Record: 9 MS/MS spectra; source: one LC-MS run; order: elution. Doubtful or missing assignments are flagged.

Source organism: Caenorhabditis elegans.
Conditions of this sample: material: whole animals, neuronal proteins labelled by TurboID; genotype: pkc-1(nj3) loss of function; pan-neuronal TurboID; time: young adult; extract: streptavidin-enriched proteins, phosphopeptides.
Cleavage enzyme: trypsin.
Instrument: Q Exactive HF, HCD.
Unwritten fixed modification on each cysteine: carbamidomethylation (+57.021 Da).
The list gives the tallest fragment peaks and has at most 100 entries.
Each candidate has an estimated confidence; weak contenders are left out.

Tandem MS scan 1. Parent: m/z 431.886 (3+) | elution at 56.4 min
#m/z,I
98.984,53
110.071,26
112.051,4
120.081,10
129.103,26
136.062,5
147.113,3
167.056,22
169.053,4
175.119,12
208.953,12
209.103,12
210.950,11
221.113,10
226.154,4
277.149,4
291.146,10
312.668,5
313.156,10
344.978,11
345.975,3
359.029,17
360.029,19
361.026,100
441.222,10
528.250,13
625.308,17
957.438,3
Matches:
1. KAHFNAPSHER (confidence 99%)
Marked peaks: 175.119 y1 | 441.222 y3 | 221.113 y3++ | 528.250 y4 | 625.308 y5 | 313.156 y5++ | 957.438 y8 | 291.146 b5-NH3++ | 110.071 Imm-H | 120.081 Imm-F

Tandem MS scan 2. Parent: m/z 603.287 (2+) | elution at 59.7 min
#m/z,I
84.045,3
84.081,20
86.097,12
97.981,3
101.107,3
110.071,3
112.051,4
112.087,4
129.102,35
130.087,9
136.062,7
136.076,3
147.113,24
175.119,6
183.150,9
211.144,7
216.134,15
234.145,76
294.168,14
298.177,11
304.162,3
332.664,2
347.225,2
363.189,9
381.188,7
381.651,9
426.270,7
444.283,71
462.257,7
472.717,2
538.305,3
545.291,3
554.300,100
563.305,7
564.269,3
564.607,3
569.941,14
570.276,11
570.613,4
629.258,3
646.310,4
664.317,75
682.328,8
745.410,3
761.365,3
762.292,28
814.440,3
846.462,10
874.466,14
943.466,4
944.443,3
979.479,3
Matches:
1. RHS[Phospho]VSDPISK (confidence 99%)
Marked peaks: 147.113 y1 | 234.145 y2 | 347.225 y3 | 444.283 y4 | 745.410 y7 | 294.168 b2 | 762.292 b6 | 381.651 b6++ | 129.102 y1-H2O | 130.087 y1-NH3 | 216.134 y2-H2O | 426.270 y4-H2O | 363.189 b3-H3PO4 | 462.257 b4-H3PO4 | 629.258 b5-H2O | 664.317 b6-H3PO4 | 332.664 b6-H3PO4++ | 761.365 b7-H3PO4 | 381.188 b7-H3PO4++ | 554.300 precursor-H3PO4++ | 183.150 internal PI-CO | 211.144 internal PI | 298.177 internal PIS | 84.081 Imm-K-NH3 | 86.097 Imm-L/I | 101.107 Imm-K | 110.071 Imm-H | 112.087 Imm-R-NH3

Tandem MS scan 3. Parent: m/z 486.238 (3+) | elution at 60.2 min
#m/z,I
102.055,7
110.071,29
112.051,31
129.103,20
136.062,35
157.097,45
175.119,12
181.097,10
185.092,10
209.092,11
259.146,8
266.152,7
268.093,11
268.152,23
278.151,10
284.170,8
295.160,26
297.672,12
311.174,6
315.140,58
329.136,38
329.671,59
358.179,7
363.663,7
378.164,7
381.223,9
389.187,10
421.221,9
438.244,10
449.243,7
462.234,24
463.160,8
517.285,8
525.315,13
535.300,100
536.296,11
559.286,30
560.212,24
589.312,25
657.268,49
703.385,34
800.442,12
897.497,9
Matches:
1. SPPT[Phospho]PPPPAPGPHK (confidence 55%)
2. S[Phospho]PPTPPPPAPGPHK (confidence 45%)
Marked peaks (top candidate): 284.170 y2 | 381.223 y3 | 438.244 y4 | 535.300 y5 | 268.152 y5++ | 703.385 y7 | 800.442 y8 | 897.497 y9 | 449.243 y9++ | 185.092 b2 | 463.160 b4 | 560.212 b5 | 657.268 b6 | 129.103 y1-H2O | 421.221 y4-NH3 | 589.312 y6-NH3 | 295.160 y6-NH3++ | 462.234 b5-H3PO4 | 559.286 b6-H3PO4 | 157.097 a2 | 266.152 internal PPA | 110.071 Imm-H

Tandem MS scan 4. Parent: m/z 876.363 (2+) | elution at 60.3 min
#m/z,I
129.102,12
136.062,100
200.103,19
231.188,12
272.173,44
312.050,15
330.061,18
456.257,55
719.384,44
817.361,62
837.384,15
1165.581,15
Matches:
1. AQSAAS[Phospho]PGGQPPS[Phospho]PSPR (confidence 60%)
2. AQS[Phospho]AASPGGQPPS[Phospho]PSPR (confidence 15%)
3. AQSAAS[Phospho]PGGQPPSPS[Phospho]PR (confidence 10%)
Marked peaks (top candidate): 272.173 y2 | 456.257 y4 | 817.361 y7 | 200.103 b2 | 719.384 y7-H3PO4 | 837.384 b10-H3PO4

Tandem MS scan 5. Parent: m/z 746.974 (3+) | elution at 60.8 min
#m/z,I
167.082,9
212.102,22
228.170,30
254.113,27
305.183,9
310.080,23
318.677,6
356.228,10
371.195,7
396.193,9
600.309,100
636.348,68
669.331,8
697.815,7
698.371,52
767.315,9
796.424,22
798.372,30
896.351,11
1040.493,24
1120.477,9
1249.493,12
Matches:
1. AAS[Phospho]PSPVSSENNNTS[Phospho]PPHSAK (confidence 30%)
2. AAS[Phospho]PS[Phospho]PVSSENNNTSPPHSAK (confidence 10%)
3. AAS[Phospho]PSPVS[Phospho]SENNNTSPPHSAK (confidence 5%)
4. AAS[Phospho]PSPVSS[Phospho]ENNNTSPPHSAK (confidence 5%)
Marked peaks (top candidate): 305.183 y3 | 636.348 y6 | 318.677 y6++ | 310.080 b3 | 212.102 b3-H3PO4 | 396.193 b5-H3PO4 | 371.195 internal SPVS

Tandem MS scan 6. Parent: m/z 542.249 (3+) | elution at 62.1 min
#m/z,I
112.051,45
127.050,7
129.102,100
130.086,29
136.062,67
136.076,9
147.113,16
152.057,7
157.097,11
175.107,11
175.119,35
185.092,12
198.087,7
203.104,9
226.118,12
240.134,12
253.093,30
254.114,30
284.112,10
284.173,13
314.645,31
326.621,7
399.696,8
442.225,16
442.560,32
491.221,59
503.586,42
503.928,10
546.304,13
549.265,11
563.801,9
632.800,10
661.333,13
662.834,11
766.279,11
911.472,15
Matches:
1. TTS[Phospho]ESKLGLHGGSDR (confidence 80%)
2. TTSES[Phospho]KLGLHGGSDR (confidence 5%)
3. T[Phospho]TSESKLGLHGGSDR (confidence 5%)
4. TT[Phospho]SESKLGLHGGSDR (confidence 5%)
Marked peaks (top candidate): 175.119 y1 | 491.221 y5 | 314.645 y6++ | 399.696 y8++ | 911.472 y9 | 563.801 y11++ | 203.104 b2 | 662.834 y13-H3PO4++ | 185.092 b2-H2O | 175.107 a2

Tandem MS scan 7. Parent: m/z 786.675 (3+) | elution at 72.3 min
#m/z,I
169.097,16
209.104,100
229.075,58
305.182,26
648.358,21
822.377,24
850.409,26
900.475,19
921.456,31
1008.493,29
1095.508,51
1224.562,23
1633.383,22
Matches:
1. AHS[Phospho]TNSKDNVESSASDTLESAK (confidence 35%)
2. AHSTNS[Phospho]KDNVESSASDTLESAK (confidence 35%)
3. AHST[Phospho]NSKDNVESSASDTLESAK (confidence 20%)
Marked peaks (top candidate): 305.182 y3 | 648.358 y6 | 850.409 y8 | 921.456 y9 | 1008.493 y10 | 1095.508 y11 | 1224.562 y12 | 209.104 b2

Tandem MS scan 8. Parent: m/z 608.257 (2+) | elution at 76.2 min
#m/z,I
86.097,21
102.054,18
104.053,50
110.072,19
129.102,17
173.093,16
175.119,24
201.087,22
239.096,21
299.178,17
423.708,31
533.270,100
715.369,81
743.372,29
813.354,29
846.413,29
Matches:
1. EAAMS[Phospho]ISEAAR (confidence 98%)
Marked peaks: 175.119 y1 | 533.270 y5 | 813.354 y7 | 201.087 b2 | 715.369 y7-H3PO4 | 846.413 y8-H3PO4 | 423.708 y8-H3PO4++ | 102.054 a1 | 173.093 a2 | 86.097 Imm-L/I | 104.053 Imm-M

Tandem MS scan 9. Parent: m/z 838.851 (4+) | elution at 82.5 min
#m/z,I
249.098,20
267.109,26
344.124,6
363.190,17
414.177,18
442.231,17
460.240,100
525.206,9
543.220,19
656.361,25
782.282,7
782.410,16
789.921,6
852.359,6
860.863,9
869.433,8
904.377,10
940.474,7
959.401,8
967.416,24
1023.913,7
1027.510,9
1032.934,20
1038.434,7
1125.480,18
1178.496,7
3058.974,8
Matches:
1. EHFEPEDDQEHVVESQEYSASGS[Phospho]PVPSEK (confidence 90%)
Marked peaks: 363.190 y3 | 460.240 y4 | 656.361 y6 | 967.416 y9 | 1038.434 y10 | 1125.480 y11 | 267.109 b2 | 414.177 b3 | 543.220 b4 | 860.863 b14++ | 904.377 b15++ | 1032.934 b17++ | 442.231 y4-H2O | 782.410 y8-H3PO4 | 869.433 y9-H3PO4 | 940.474 y10-H3PO4 | 1027.510 y11-H3PO4 | 249.098 b2-H2O | 525.206 b4-H2O | 852.359 b14-NH3++ | 959.401 b16-H2O++ | 1023.913 b17-H2O++